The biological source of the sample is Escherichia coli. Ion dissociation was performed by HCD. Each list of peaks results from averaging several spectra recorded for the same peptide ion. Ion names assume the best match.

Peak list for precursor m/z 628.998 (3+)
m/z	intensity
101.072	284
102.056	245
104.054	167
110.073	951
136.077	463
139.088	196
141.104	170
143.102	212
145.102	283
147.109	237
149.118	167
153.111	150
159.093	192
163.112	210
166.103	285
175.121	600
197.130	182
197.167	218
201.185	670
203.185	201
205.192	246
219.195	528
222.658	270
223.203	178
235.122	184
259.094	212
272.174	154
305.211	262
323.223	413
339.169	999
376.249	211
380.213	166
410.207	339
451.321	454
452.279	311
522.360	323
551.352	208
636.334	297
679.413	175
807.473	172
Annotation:
Imm-E 102.056
Imm-M 104.054
Imm-Y 136.077
y1 175.121
y3^2 222.658
intact tag 305.211
b1 376.249
y6^2 380.213
b3 636.334
Best candidate: (itraq8)-AMEIVYDEADLRR
P(correct): 90%
Other possibilities: none close
PTMs: an iTRAQ 8-plex tag on the N-terminus; Theoretical neutral mass: 1883.9718 Da; Share of listed intensity explained: 22%